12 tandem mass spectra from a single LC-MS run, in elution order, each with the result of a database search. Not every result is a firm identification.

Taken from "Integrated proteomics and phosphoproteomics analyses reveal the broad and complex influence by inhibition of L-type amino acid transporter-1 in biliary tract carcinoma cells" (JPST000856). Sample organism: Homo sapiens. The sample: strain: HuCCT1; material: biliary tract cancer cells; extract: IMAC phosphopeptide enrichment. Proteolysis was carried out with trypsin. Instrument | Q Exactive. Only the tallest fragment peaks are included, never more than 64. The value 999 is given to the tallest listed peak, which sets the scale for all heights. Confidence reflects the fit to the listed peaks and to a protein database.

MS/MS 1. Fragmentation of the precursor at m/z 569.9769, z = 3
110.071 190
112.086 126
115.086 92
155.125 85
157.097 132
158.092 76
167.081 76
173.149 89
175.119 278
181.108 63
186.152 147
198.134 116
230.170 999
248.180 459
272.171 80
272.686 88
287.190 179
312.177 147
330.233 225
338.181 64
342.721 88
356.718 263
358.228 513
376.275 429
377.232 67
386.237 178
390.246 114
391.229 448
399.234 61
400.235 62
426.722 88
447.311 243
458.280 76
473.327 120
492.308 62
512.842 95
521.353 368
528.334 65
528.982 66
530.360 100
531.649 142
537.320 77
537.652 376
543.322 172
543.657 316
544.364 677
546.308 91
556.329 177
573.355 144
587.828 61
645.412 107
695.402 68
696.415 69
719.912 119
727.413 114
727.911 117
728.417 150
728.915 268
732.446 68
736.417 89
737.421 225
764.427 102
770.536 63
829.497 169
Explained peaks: 376.275 = y1+ +K[+229.1629], 447.311 = y2+ +A, 544.364 = y3+ +P, 272.686 = y3++, 645.412 = y4+ +T, 732.446 = y5+ +S, 829.497 = y6+ +P, 287.190 = b1+ +[+229.1629]-G, 358.228 = b2+ +A, 556.329 = b4+ +PT, 356.718 = b5++ +R, 695.402 = b5-NH3+, 391.229 = b6-H3PO4++, 330.233 = a2+, 528.334 = a4+, 537.320 = precursor-H3PO4+++, 112.086 = Imm-R-NH3, 230.170 = tag ion
First choice: [+229.1629]-GAPTRS[+79.9663]PSTPAK[+229.1629]
How sure: firm
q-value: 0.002; Protein: Myb-binding protein 1A (MYBBP1A, Q9BQG0); Position in protein: 1236-1247; Species: Homo sapiens

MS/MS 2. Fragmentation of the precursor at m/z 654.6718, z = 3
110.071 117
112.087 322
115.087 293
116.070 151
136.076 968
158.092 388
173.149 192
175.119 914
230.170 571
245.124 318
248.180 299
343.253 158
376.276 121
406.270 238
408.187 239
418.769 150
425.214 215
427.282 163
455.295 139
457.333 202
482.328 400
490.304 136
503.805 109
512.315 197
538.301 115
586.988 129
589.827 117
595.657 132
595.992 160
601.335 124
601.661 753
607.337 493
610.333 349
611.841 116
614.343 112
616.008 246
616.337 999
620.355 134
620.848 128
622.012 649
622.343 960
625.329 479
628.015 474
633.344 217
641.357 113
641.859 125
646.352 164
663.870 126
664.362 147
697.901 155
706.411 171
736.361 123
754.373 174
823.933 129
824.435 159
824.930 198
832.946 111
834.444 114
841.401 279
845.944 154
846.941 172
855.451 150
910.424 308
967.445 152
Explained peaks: 175.119 = y1+ +R, 425.214 = y3+ +YS, 538.301 = y4+ +I, 625.329 = y5+ +S, 754.373 = y6+ +E, 841.401 = y7+ +S, 343.253 = b1+ +[+229.1629]-L, 427.282 = b5++, 158.092 = y1-NH3+, 245.124 = y2-NH3+, 408.187 = y3-NH3+, 736.361 = y6-H2O+, 910.424 = y8-H3PO4+, 482.328 = b2-NH3+, 418.769 = b5-NH3++, 512.315 = b7-H3PO4++, 620.355 = b9-H3PO4++, 663.870 = b10-H3PO4++, 622.012 = precursor-H3PO4+++, 112.087 = Imm-R-NH3, 136.076 = Imm-Y, 230.170 = tag ion, 622.343 = precursor-H3PO4+++ isotope
First choice: [+229.1629]-LRPTRTS[+79.9663]SESIYSR
How sure: good
Not ruled out: [+229.1629]-LRPTRT[+79.9663]SSESIYSR (speculative)
Positional isomers that this scan does not fully resolve.
Protein: Actin-binding LIM protein 1 (ABLIM1, O14639); Position in protein: 346-359; Species: Homo sapiens

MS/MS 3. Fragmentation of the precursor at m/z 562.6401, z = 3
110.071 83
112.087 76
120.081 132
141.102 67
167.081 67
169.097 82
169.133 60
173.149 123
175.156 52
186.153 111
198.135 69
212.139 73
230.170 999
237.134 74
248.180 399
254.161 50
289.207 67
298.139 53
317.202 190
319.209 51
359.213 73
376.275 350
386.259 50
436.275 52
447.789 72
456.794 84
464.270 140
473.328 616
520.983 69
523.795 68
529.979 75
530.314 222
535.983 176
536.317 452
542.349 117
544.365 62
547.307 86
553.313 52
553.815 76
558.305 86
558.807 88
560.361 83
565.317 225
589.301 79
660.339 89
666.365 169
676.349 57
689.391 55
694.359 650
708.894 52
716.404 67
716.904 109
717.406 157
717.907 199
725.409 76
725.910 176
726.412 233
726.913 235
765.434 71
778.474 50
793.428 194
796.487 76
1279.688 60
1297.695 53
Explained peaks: 376.275 = y1+ +K[+229.1629], 473.328 = y2+ +P, 317.202 = b1+ +[+229.1629]-S, 464.270 = b2+ +F, 565.317 = b3+ +T, 694.359 = b4+ +E, 793.428 = b5+ +V, 523.795 = b7++ +PR, 542.349 = y3-H3PO4+, 447.789 = y6-H3PO4++, 547.307 = b3-H2O+, 676.349 = b4-H2O+, 558.305 = b8-H3PO4++, 289.207 = a1+, 436.275 = a2+, 666.365 = a4+, 765.434 = a5+, 529.979 = precursor-H3PO4+++, 112.087 = Imm-R-NH3, 120.081 = Imm-F, 230.170 = tag ion, 558.807 = b8-H3PO4++ isotope
First choice: [+229.1629]-SFTEVPRS[+79.9663]PK[+229.1629]
How sure: firm
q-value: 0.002; Protein: Supervillin (SVIL, O95425); Position in protein: 238-247; Species: Homo sapiens

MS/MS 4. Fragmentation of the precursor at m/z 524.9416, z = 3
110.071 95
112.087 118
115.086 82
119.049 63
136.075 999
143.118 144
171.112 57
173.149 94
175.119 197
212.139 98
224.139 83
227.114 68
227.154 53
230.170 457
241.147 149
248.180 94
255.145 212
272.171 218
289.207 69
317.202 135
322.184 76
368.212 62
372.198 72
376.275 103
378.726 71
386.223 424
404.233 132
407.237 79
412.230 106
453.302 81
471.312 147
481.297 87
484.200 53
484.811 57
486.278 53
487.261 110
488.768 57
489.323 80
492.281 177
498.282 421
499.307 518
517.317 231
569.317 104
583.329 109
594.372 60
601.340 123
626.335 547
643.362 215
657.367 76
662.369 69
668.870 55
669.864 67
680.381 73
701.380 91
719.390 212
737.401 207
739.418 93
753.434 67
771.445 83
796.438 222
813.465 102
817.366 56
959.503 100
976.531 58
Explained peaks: 175.119 = y1+ +R, 272.171 = y2+ +P, 643.362 = y6+, 322.184 = y6++, 378.726 = y7++ +L, 813.465 = y8+ +G, 407.237 = y8++, 976.531 = y9+ +Y, 488.768 = y9++, 317.202 = b1+ +[+229.1629]-S, 484.200 = b2+ +S[+79.9663], 817.366 = b5+ +LYG, 255.145 = y2-NH3+, 498.282 = y4-NH3+, 569.317 = y5-NH3+, 626.335 = y6-NH3+, 739.418 = y7-NH3+, 796.438 = y8-NH3+, 959.503 = y9-NH3+, 386.223 = b2-H3PO4+, 499.307 = b3-H3PO4+, 662.369 = b4-H3PO4+, 719.390 = b5-H3PO4+, 289.207 = a1+, 492.281 = precursor-H3PO4+++, 143.118 = internal GL-CO, 171.112 = internal GL, 372.198 = internal GASR, 412.230 = internal ASRP, 112.087 = Imm-R-NH3, 136.075 = Imm-Y, 230.170 = tag ion
First choice: [+229.1629]-SS[+79.9663]LYGLGASRPR
How sure: good
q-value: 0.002; Protein: Keratin, type II cytoskeletal 7 (KRT7, P08729); Position in protein: 37-48; Species: Homo sapiens

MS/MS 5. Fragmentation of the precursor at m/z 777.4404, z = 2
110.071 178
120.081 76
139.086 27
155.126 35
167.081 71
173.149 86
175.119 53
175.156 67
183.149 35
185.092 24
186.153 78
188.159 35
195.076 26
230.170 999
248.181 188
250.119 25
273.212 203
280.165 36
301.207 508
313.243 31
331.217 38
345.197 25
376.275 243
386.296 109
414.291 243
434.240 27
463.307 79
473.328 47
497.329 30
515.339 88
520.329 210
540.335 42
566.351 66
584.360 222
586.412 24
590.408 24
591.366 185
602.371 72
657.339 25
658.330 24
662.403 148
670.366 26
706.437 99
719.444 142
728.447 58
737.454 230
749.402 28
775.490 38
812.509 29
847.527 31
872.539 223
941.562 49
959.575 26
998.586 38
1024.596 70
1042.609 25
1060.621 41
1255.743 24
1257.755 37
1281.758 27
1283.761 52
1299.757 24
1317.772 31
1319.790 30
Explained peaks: 376.275 = y1+ +K[+229.1629], 463.307 = y2+ +S, 520.329 = y3+ +G, 591.366 = y4+ +A, 662.403 = y5+ +A, 775.490 = y6+ +L, 872.539 = y7+ +P, 301.207 = b1+ +[+229.1629]-A, 414.291 = b2+ +I, 515.339 = b3+ +T, 941.562 = y8-H3PO4+, 1042.609 = y9-H3PO4+, 497.329 = b3-H2O+, 584.360 = b4-H3PO4+, 273.212 = a1+, 386.296 = a2+, 728.447 = precursor-H3PO4++, 230.170 = tag ion
First choice: [+229.1629]-AITS[+79.9663]PLAAGSK[+229.1629]
How sure: firm
Protein: HMG domain-containing protein 4 (HMGXB4, Q9UGU5); Position in protein: 115-125; Species: Homo sapiens

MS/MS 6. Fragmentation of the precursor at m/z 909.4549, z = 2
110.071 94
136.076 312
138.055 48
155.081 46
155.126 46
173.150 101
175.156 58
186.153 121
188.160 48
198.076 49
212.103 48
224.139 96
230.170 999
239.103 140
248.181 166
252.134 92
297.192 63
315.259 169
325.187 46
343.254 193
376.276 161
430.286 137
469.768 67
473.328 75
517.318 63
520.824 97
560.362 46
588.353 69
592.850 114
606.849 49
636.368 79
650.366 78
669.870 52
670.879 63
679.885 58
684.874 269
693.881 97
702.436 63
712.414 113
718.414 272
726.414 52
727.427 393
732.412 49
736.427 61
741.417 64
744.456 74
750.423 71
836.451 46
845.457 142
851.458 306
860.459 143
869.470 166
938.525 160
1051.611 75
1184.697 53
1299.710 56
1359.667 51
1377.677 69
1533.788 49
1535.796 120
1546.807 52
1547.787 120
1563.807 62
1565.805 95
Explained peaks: 239.103 = y2+ +YG, 343.254 = b1+ +[+229.1629]-L, 430.286 = b2+ +S, 517.318 = b3+ +S, 588.353 = b4+ +A, 744.456 = b5+ +R, 606.849 = b11++, 1299.710 = b12+ +S, 650.366 = b12++, 1377.677 = y15-H3PO4+, 727.427 = b5-NH3+, 938.525 = b8-NH3+, 469.768 = b8-NH3++, 1051.611 = b9-NH3+, 684.874 = b13-H3PO4++, 741.417 = b14-H3PO4++, 315.259 = a1+, 560.362 = a4+, 860.459 = precursor-H3PO4++, 212.103 = internal PGG, 325.187 = internal PGGL, 136.076 = Imm-Y, 230.170 = tag ion
First choice: [+229.1629]-LSSARPGGLGSSS[+79.9663]LYG
How sure: good
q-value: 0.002; Protein: Keratin, type II cytoskeletal 7 (KRT7, P08729); Position in protein: 26-41; Species: Homo sapiens

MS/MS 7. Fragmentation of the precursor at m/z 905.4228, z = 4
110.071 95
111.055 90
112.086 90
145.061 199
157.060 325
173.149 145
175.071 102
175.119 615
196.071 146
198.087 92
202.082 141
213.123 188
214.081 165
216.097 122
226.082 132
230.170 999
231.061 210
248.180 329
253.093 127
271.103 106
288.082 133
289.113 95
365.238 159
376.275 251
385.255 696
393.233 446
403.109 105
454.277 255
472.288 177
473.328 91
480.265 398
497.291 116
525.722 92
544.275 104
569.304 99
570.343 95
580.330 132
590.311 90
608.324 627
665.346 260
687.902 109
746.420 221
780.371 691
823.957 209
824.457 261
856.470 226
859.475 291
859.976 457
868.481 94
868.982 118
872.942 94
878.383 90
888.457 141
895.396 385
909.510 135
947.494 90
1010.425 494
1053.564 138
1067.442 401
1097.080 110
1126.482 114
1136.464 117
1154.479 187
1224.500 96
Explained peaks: 175.119 = y1+ +R, 385.255 = y3+ +PL, 872.942 = y13++, 393.233 = b1+ +[+229.1629]-Y, 480.265 = b2+ +S, 608.324 = b3+ +Q, 665.346 = b4+ +G, 780.371 = b5+ +D, 895.396 = b6+ +D, 1010.425 = b7+ +D, 1067.442 = b8+ +G, 1154.479 = b9+ +S, 454.277 = y4-H3PO4+, 569.304 = y5-H3PO4+, 687.902 = y10-H3PO4++, 823.957 = y13-H3PO4++, 859.475 = y14-H3PO4++, 590.311 = b3-H2O+, 1136.464 = b9-H2O+, 365.238 = a1+, 580.330 = a3+, 1126.482 = a9+, 145.061 = internal GS, 157.060 = internal SS-H2O, 175.071 = internal SS, 198.087 = internal SQ-H2O, 202.082 = internal SGG, 216.097 = internal SQ, 231.061 = internal DD, 288.082 = internal GDD, 289.113 = internal SSGG, 403.109 = internal GDDD, 112.086 = Imm-R-NH3, 230.170 = tag ion, 824.457 = y13-H3PO4++ isotope, 859.976 = y14-H3PO4++ isotope
First choice: [+229.1629]-YSQGDDDGSSSSGGSSVAGSQSTLFK[+229.1629]DS[+79.9663]PLR picked at isotope +1
How sure: fair
Not ruled out: [+229.1629]-YSQGDDDGSSSSGGSSVAGSQS[+79.9663]TLFK[+229.1629]DSPLR picked at isotope +1 (speculative); [+229.1629]-YSQGDDDGSSSSGGSSVAGSQST[+79.9663]LFK[+229.1629]DSPLR picked at isotope +1 (speculative)
Positional isomers that this scan does not fully resolve.
Protein: SUN domain-containing protein 2 (SUN2, Q9UH99); Position in protein: 11-41; Species: Homo sapiens

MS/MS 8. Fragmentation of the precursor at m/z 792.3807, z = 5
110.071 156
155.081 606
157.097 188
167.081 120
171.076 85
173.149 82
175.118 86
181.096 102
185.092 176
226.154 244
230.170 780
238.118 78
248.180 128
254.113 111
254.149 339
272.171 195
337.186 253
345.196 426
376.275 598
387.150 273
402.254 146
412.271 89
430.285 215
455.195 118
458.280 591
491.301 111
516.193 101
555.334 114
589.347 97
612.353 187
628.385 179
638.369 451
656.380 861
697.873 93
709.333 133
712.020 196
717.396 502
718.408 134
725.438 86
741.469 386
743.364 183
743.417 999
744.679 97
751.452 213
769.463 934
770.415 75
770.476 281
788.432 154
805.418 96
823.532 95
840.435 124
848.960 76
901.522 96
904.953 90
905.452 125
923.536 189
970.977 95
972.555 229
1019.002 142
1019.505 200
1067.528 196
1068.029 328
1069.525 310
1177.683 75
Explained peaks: 376.275 = y1+ +K[+229.1629], 491.301 = y2+ +D, 717.396 = y4+ +PE, 744.679 = y17+++, 345.196 = b1+ +[+229.1629]-D, 458.280 = b2+ +L, 555.334 = b3+ +P, 656.380 = b4+ +T, 769.463 = b5+ +I, 923.536 = b7+ +PG, 840.435 = y13-H3PO4++, 904.953 = y14-H3PO4++, 1019.002 = y16-H3PO4++, 1067.528 = y17-H3PO4++, 638.369 = b4-H2O+, 751.452 = b5-H2O+, 430.285 = a2+, 628.385 = a4+, 741.469 = a5+, 254.149 = internal PGV, 387.150 = internal PSSD, 455.195 = internal EPPM, 516.193 = internal PSSDE, 110.071 = Imm-H, 230.170 = tag ion, 905.452 = y14-H3PO4++ isotope, 1019.505 = y16-H3PO4++ isotope, 1068.029 = y17-H3PO4++ isotope
First choice: [+229.1629]-DLPTIPGVTSPSSDEPPMEASQSHLRNS[+79.9663]PEDK[+229.1629] picked at isotope +1
How sure: tentative
Not ruled out: [+229.1629]-DLPTIPGVTSPSSDEPPMEAS[+79.9663]QSHLRNSPEDK[+229.1629] picked at isotope +1 (speculative); [+229.1629]-DLPTIPGVTSPSSDEPPMEASQS[+79.9663]HLRNSPEDK[+229.1629] picked at isotope +1 (speculative)
Positional isomers that this scan does not fully resolve.
Protein: Eukaryotic translation initiation factor 4E-binding protein 1 (EIF4EBP1, Q13541); Position in protein: 74-105; Species: Homo sapiens

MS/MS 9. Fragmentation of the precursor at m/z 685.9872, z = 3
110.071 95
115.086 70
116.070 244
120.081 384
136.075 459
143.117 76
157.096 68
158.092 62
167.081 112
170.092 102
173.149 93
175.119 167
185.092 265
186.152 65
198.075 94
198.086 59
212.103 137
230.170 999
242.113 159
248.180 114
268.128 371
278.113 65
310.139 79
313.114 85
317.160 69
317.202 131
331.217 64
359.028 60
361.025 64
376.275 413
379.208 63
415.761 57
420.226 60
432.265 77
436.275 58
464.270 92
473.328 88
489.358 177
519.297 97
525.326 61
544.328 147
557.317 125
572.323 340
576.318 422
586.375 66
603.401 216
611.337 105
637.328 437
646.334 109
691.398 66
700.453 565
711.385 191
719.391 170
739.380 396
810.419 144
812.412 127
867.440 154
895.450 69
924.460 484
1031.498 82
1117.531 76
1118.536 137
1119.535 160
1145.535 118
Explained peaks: 116.070 = y1+ +P, 331.217 = b1+ +[+229.1629]-T, 432.265 = b2+ +T, 519.297 = b3+ +S, 576.318 = b4+ +G, 739.380 = b5+ +Y, 810.419 = b6+ +A, 867.440 = b7+ +G, 924.460 = b8+ +G, 185.092 = y2-H2O+, 711.385 = a5+, 278.113 = internal YGG, 136.075 = Imm-Y, 230.170 = tag ion
First choice: [+229.1629]-TTSGYAGGLS[+79.9663]SAYGGLTSP
How sure: tentative
Not ruled out: [+229.1629]-TTSGYAGGLSSAYGGLTS[+79.9663]P (speculative); [+229.1629]-TTSGYAGGLSS[+79.9663]AYGGLTSP (speculative); [+229.1629]-TTSGYAGGLSSAY[+79.9663]GGLTSP (speculative)
Positional isomers that this scan does not fully resolve.
Protein: Keratin, type II cytoskeletal 8 (KRT8, P05787); Position in protein: 415-433; Species: Homo sapiens

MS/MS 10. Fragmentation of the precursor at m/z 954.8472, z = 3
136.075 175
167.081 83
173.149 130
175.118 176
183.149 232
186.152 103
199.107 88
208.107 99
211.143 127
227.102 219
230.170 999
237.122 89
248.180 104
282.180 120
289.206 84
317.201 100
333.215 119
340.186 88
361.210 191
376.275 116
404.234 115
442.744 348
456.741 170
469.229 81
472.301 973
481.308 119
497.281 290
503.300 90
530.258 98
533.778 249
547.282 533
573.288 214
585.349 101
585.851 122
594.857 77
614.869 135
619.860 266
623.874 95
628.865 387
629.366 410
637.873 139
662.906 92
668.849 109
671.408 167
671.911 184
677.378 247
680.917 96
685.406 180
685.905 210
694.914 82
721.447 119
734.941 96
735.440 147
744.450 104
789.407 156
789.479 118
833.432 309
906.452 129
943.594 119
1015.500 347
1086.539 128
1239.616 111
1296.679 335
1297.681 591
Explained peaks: 175.118 = y1+ +R, 547.282 = y5+, 317.201 = b1+ +[+229.1629]-S, 404.234 = b2+ +S, 503.300 = b3+ +V, 530.258 = y5-NH3+, 943.594 = b5-H3PO4+, 472.301 = b5-H3PO4++, 585.349 = b7-H3PO4++, 628.865 = b8-H3PO4++, 668.849 = b8-H2O++, 685.406 = b9-H3PO4++, 734.941 = b10-H3PO4++, 289.206 = a1+, 282.180 = internal PIA, 340.186 = internal PEL, 230.170 = tag ion, 585.851 = b7-H3PO4++ isotope, 629.366 = b8-H3PO4++ isotope, 685.905 = b9-H3PO4++ isotope, 735.440 = b10-H3PO4++ isotope
First choice: [+229.1629]-SSVK[+229.1629]T[+79.9663]PESIVPIAPELQPSTSR picked at isotope +1
How sure: speculative

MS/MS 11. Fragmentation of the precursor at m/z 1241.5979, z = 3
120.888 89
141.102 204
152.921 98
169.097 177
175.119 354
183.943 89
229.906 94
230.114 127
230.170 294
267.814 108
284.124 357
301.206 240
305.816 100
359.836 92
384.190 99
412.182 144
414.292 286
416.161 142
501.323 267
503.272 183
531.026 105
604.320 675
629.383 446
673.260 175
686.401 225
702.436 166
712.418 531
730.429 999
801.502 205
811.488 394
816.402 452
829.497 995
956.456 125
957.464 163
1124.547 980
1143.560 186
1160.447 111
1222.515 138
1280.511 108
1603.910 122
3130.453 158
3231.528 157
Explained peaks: 175.119 = y1+ +R, 503.272 = y4+ +AAW, 604.320 = y5+ +T, 816.402 = y7+ +PD, 1222.515 = y11+, 301.206 = b1+ +[+229.1629]-A, 414.292 = b2+ +L, 501.323 = b3+ +S, 629.383 = b4+ +Q, 730.429 = b5+ +T, 829.497 = b6+ +V, 956.456 = y9-H3PO4+, 1124.547 = y11-H3PO4+, 712.418 = b5-H2O+, 811.488 = b6-H2O+, 702.436 = a5+, 801.502 = a6+, 141.102 = internal PA-CO, 169.097 = internal PA, 230.114 = internal QT, 284.124 = internal PAD, 230.170 = tag ion, 957.464 = y9-H3PO4+ isotope
First choice: [+229.1629]-ALSQTVPSSGTNGVSLPADC[+57.0215]TGAVPAAS[+79.9663]PDTAAWR picked at isotope +1
How sure: tentative
Not ruled out: [+229.1629]-ALSQTVPSSGTN[+0.9840]GVSLPADC[+57.0215]TGAVPAAS[+79.9663]PDTAAWR (speculative)
A deamidated peptide is hard to tell from a heavier isotope of the unmodified one.
Protein: Ran-binding protein 3 (RANBP3, Q9H6Z4); Position in protein: 184-218; Species: Homo sapiens

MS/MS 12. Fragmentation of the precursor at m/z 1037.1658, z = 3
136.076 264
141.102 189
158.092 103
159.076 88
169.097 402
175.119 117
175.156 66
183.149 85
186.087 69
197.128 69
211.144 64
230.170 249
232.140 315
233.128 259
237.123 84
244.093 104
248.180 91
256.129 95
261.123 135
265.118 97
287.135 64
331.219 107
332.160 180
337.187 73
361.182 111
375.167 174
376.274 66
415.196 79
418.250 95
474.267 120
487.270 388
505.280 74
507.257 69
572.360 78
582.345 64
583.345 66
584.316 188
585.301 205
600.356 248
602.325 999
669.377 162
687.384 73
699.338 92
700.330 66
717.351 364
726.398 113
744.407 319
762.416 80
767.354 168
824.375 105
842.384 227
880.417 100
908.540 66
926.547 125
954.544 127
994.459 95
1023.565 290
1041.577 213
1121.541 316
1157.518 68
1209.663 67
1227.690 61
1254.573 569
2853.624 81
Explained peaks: 175.119 = y1+ +R, 232.140 = y2+ +G, 361.182 = y3+ +E, 474.267 = y4+ +L, 602.325 = y5+ +Q, 717.351 = y6+ +N[+0.9840], 880.417 = y7+ +Y, 994.459 = y8+ +N, 1157.518 = y9+ +Y, 1254.573 = y10+ +P, 331.219 = b1+ +[+229.1629]-T, 418.250 = b2+ +S, 505.280 = b3+ +S, 762.416 = b6+ +ISG, 1227.690 = b11+, 158.092 = y1-NH3+, 584.316 = y5-H2O+, 585.301 = y5-NH3+, 699.338 = y6-H2O+, 700.330 = y6-NH3+, 487.270 = b3-H2O+, 600.356 = b4-H2O+, 687.384 = b5-H2O+, 744.407 = b6-H2O+, 954.544 = b8-H2O+, 1041.577 = b9-H2O+, 1209.663 = b11-H2O+, 141.102 = internal PA-CO, 159.076 = internal TG, 169.097 = internal PA, 183.149 = internal PL-CO, 186.087 = internal GQ, 197.128 = internal VP, 211.144 = internal PL, 233.128 = internal PY-CO, 244.093 = internal N[+0.9840]Q, 256.129 = internal SPA, 261.123 = internal PY, 287.135 = internal TGQ, 375.167 = internal PYN, 136.076 = Imm-Y, 230.170 = tag ion
First choice: [+229.1629]-TSSISGPLSPAY[+79.9663]TGQVPYNYN[+0.9840]QLEGR
How sure: good
Protein: Isoform 2 of Spectrin beta chain, non-erythrocytic 1 (SPTBN1, Q01082-3); Position in protein: 6-31; Species: Homo sapiens